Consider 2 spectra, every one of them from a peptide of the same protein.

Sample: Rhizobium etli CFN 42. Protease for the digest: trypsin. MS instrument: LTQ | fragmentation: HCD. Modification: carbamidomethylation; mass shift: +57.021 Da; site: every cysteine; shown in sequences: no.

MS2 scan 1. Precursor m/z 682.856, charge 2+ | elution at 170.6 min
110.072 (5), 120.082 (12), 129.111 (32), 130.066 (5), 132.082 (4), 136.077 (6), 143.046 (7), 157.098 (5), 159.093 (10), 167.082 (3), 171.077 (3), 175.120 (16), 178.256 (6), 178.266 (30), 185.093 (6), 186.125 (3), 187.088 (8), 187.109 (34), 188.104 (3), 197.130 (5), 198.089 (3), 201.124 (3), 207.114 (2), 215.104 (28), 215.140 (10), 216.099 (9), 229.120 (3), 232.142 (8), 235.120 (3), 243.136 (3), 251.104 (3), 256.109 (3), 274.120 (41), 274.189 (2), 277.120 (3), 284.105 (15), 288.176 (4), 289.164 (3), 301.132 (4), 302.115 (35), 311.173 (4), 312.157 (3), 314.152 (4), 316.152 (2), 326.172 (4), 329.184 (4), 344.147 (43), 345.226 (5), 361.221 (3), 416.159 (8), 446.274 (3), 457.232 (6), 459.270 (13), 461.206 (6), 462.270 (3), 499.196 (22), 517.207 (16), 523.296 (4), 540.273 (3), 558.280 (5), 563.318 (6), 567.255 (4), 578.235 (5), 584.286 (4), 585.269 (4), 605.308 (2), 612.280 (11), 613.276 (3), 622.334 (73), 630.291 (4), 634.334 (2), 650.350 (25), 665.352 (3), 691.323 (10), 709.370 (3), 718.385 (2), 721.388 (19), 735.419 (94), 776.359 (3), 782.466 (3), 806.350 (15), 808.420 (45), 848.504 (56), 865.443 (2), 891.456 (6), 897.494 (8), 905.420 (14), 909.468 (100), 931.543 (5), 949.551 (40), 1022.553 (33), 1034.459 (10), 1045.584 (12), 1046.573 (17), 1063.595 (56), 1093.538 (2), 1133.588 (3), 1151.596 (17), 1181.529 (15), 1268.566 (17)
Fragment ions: imm Y 136.08, imm W 159.09, y1 175.12, int(NT-CO) 188.10, int(TL-H2O) 197.13, int(NT-H2O) 198.09, int(TL) 215.14, int(NT) 216.10, y2 232.14, a2 274.12, b2-H2O 284.11, int(WN) 301.13, b2 302.12, int(NTL-H2O) 311.17, int(NTL) 329.18, y3 345.23, b3 416.16, y4 459.27, b4-H2O 499.20, b4 517.21, y9-H2O(2+) 523.30, y5-NH3 605.31, b5-H2O 612.28, y5 622.33, b5 630.29, y6-NH3 718.39, y6 735.42, y7 848.50, y8-H2O 931.54, y8 949.55, y9-H2O 1045.58, y9-NH3 1046.57, y9 1063.60
Hits:
- DWNTLIYNLGR (confidence 99%)

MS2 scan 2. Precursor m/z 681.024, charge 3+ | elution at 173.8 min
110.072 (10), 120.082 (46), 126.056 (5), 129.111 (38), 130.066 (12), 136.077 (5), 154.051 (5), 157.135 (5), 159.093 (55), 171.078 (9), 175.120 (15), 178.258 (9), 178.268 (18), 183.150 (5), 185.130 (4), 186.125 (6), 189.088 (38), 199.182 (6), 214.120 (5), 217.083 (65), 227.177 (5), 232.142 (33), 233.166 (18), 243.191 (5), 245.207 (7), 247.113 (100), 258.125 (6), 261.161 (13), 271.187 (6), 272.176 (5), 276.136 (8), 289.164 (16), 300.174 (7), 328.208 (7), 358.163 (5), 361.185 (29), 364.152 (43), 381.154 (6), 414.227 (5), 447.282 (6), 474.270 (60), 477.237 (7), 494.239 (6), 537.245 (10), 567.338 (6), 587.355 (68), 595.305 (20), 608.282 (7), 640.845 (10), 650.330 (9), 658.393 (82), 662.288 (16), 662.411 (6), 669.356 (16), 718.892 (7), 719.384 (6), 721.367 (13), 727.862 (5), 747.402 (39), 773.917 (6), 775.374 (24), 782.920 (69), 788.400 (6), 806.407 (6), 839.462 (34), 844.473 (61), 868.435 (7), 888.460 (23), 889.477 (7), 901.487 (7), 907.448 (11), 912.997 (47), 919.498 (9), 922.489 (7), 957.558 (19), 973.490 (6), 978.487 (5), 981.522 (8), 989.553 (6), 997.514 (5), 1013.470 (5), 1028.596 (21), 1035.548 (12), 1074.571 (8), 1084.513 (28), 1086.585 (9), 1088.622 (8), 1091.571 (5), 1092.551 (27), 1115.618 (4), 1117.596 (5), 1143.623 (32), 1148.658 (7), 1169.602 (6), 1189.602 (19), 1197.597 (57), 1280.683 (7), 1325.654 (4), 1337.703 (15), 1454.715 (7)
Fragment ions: imm H 110.07, imm F 120.08, int(LA-CO) 157.14, imm W 159.09, y1 175.12, int(LA) 185.13, a2 189.09, int(LI-CO) 199.18, int(GVG) 214.12, b2 217.08, int(LI) 227.18, y2 232.14, int(FL-CO) 233.17, int(WA) 258.13, int(FL) 261.16, int(LW-CO) 272.18, int(LW) 300.17, y3 361.19, b3 364.15, int(GHDA) 381.15, y7-NH3(2+) 414.23, y4 474.27, b4 477.24, y5 587.36, y11(2+) 640.85, y6 658.39, y12(2+) 669.36, y13(2+) 718.89, b14(2+) 727.86, y14(2+) 747.40, y15-H2O(2+) 773.92, y15(2+) 782.92, y16(2+) 839.46, y7 844.47, y17(2+) 913.00, y8 957.56, b10 1013.47, y9 1028.60, b11 1084.51, y10 1143.62, a12 1169.60, b12 1197.60, y11 1280.68, y12 1337.70, b14 1454.72
Hits:
- SEFLAGVGHDALWALIEGR (confidence 99%)

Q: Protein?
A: 1,4-alpha-glucan branching enzyme GlgB 2 (glgB2, Q2JZ21).

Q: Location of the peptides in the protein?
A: SEFLAGVGHDALWALIEGR (6-24), DWNTLIYNLGR (377-387).

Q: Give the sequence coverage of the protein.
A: Sequence coverage is 4% (30 of 732 residues).